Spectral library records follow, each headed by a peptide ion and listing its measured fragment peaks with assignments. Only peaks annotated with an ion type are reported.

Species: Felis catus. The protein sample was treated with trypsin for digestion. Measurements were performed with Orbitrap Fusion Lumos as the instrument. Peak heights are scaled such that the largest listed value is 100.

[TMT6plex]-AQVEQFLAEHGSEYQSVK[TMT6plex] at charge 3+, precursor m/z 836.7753
102.055  9 = imm E
110.071  100 = imm H
120.081  33 = imm F
136.075  26 = imm Y
230.170  65 = tag ion
301.207  17 = b1
376.276  66 = y1
429.266  23 = b2
562.377  47 = y3
632.329  25 = y9 2+
657.377  26 = b4
754.885  24 = b12-H2O 2+
785.435  79 = b5
853.499  36 = y5
932.507  65 = b6
1045.590  38 = b7
1069.575  23 = y7
1116.626  40 = b8
1126.597  70 = y8
1245.667  58 = b9
1263.651  30 = y9
P(correct): 99%

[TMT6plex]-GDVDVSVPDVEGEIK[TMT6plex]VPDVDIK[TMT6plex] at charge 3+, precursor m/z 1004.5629
213.085  8 = int PD
230.169  81 = tag ion
312.155  10 = int VPD
376.275  45 = y1
402.218  35 = b2
489.358  80 = y2
501.283  9 = b3
600.394  5 = int EIK[TMT6plex]
604.385  15 = y3
616.312  94 = b4
627.261  10 = int PDVEGE
686.432  12 = y8 2+
687.382  6 = a5
703.453  31 = y4
715.380  30 = b5
742.973  17 = y9 2+
784.400  23 = b6-H2O
802.412  52 = b6
807.495  6 = y10 2+
818.478  6 = y5
836.001  9 = y11 2+
836.506  16 = y11 2+ M+1
873.485  17 = a7
883.472  31 = b7-H2O
901.480  55 = b7
915.531  100 = y6
950.059  18 = y13 2+
999.541  55 = b15 2+
1014.598  17 = y7
1049.074  43 = b16 2+
1056.100  38 = y15 2+
1097.600  19 = b17 2+
1113.558  25 = b9
1149.147  16 = y17 2+
1155.109  12 = b18 2+
1198.687  13 = y18 2+
1262.158  26 = b20 2+
1318.706  7 = b21 2+
1341.665  7 = b11
1371.860  11 = y8
P(correct): 99%

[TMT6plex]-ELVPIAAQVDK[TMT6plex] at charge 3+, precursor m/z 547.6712
230.170  37 = tag ion
282.181  15 = int PIA
350.714  17 = y4-H2O 2+
376.276  75 = y1
472.297  29 = b2
491.303  73 = y2
571.365  100 = b3
590.372  36 = y3
701.403  27 = y4-NH3
718.433  23 = y4
781.504  29 = b5
852.537  32 = b6
923.569  13 = b7
P(correct): 99%